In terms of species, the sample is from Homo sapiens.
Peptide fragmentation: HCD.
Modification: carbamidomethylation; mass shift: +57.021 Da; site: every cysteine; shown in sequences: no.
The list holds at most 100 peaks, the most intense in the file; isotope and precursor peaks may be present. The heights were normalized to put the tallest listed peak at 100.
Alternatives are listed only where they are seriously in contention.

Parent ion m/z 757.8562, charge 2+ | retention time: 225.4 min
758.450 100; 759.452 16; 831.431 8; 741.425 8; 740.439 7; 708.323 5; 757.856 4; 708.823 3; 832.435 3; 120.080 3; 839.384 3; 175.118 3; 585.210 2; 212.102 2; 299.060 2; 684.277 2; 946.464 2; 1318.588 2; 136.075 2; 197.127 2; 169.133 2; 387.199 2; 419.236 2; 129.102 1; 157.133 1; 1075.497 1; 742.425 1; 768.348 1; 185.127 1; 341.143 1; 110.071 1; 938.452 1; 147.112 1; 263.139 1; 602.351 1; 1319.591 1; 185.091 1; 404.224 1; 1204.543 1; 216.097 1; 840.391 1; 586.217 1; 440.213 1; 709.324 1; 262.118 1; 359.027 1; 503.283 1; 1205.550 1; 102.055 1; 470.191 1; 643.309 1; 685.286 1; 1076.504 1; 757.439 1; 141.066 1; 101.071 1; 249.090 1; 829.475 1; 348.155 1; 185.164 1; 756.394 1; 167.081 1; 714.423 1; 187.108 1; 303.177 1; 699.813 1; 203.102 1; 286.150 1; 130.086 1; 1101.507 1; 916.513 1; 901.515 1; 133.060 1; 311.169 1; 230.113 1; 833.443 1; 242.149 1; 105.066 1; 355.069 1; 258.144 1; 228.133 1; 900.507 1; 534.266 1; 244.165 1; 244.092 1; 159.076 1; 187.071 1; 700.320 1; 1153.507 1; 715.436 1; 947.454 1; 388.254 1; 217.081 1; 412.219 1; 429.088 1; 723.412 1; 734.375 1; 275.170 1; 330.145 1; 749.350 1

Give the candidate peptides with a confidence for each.
VPNEEDPSLDRPF
Assignment confidence: 0.99

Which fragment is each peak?
102.06 (E immonium) | 120.08 (F immonium) | 169.13 (a(2)) | 197.13 (b(2)) | 263.14 (y(2)) | 311.17 (b(3)) | 341.14 (int PNE) | 412.22 (a(4)) | 419.24 (y(3)) | 440.21 (b(4)) | 534.27 (y(4)) | 585.21 (int PNEED) | 586.22 (int PNEED iso1) | 684.28 (b(6)) | 685.29 (b(6) iso1) | 699.81 (y(12)-17^2+) | 700.32 (y(12)-17^2+ iso1) | 708.32 (y(12)^2+) | 708.82 (y(12)^2+ iso1) | 709.32 (y(12)^2+ iso2) | 734.38 (y(6)) | 749.35 (p-17^2+) | 757.86 (p^2+) | 831.43 (y(7)) | 832.44 (y(7) iso1) | 833.44 (y(7) iso2) | 946.46 (y(8)) | 1075.50 (y(9)) | 1076.50 (y(9) iso1) | 1204.54 (y(10)) | 1205.55 (y(10) iso1) | 1318.59 (y(11)) | 1319.59 (y(11) iso1)

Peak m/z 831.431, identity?
The ion observed at m/z 831.431 is y(7). It represents the last 7 residues (PSLDRPF), charge 1+.